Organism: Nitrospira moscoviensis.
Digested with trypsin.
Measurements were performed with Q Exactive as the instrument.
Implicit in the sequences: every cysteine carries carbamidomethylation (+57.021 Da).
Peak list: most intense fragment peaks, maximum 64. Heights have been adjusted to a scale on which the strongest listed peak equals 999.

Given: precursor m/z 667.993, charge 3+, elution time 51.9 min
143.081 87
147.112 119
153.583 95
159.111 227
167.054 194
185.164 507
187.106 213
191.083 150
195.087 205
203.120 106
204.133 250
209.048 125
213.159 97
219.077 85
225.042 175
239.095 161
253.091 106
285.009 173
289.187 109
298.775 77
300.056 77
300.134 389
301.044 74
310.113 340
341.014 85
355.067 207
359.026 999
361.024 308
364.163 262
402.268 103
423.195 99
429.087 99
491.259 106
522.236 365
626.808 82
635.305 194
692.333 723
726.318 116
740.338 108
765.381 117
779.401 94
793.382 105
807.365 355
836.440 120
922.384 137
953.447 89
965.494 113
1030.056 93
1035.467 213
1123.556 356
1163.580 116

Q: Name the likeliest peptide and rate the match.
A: VSMVGHDLKLDN[Deamidated]GIGTCGK
Confidence in the match: 0.99

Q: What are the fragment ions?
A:
y7	692.333
b3-H2O	300.134
y5	522.236
y8	807.365
GHD internal	310.113
y3	364.163
y2	204.133
a2	159.111
y10	1035.467
b2	187.106
y6	635.305
y9	922.384
y1	147.112
y11	1163.580
b7	726.318
y15^2	793.382
GHDL internal	423.195

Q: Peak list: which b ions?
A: b2 and b7.

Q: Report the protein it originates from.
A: Putative peptidase (tldD, A0A0K2GAC9), residues 450 to 468.

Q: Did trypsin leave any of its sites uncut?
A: The chain stayed uncut after K9, which makes 1.